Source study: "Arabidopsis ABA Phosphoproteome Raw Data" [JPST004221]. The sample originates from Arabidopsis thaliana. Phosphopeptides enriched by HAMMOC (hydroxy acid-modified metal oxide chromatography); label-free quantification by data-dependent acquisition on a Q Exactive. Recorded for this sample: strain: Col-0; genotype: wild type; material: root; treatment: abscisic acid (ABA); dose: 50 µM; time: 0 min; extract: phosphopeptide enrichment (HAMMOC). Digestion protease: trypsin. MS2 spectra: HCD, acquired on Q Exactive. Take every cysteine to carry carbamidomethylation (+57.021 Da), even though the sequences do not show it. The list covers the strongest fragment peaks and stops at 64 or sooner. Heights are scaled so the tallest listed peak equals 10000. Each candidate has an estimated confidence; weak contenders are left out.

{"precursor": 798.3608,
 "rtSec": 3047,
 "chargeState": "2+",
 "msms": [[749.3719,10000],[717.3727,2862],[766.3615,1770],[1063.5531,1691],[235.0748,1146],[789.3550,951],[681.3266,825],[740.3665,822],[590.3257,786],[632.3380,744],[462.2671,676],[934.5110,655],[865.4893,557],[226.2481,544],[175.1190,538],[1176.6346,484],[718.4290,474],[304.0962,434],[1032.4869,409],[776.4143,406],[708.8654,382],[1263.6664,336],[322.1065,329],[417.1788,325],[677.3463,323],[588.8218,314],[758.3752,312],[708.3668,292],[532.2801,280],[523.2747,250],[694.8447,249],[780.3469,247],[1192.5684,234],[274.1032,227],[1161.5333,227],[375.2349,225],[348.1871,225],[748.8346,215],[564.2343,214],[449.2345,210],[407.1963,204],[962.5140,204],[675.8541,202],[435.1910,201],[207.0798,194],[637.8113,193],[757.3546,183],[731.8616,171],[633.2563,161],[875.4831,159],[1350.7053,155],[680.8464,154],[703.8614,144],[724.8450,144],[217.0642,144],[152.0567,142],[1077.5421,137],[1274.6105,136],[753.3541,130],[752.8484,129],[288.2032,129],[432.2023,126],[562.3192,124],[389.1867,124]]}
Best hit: M[Oxidation]SSIES[Phospho]FKQSSLR
Confidence: 99%
Close rivals: -
Modifications: oxidation on M1 and phosphorylation on S6
Molecular formula: C63H107N18O26PS
Calculated mass: 1594.7062 Da
Backbone bonds with an ion: 11 of 12
Peaks accounted for: 175.1190 (y1), 207.0798 (a2), 217.0642 (b2-H2O), 235.0748 (b2), 288.2032 (y2), 304.0962 (b3-H2O), 322.1065 (b3), 375.2349 (y3), 407.1963 (a4), 417.1788 (b4-H2O), 435.1910 (b4), 462.2671 (y4), 532.2801 (y9-H3PO4++), 564.2343 (b5), 588.8218 (y10-H3PO4++), 590.3257 (y5), 632.3380 (y11-H3PO4++), 633.2563 (b6-H3PO4), 637.8113 (y10++), 675.8541 (y12-H3PO4++), 681.3266 (y11++), 724.8450 (y12++), 749.3719 (prec-H3PO4++), 766.3615 (prec-CH4SO++), 789.3550 (prec-H2O++), 865.4893 (y7), 934.5110 (y8-H3PO4), 1032.4869 (y8), 1063.5531 (y9-H3PO4), 1161.5333 (y9), 1176.6346 (y10-H3PO4), 1263.6664 (y11-H3PO4), 1274.6105 (y10), 1350.7053 (y12-H3PO4)
Probable second peptide in the scan: TGDEDDSVVDLTSNK (2+), giving 274.1032 (b3), 348.1871 (y3), 449.2345 (y4), 562.3192 (y5), 677.3463 (y6), 776.4143 (y7), 875.4831 (y8), 962.5140 (y9), 1077.5421 (y10), 1192.5684 (y11)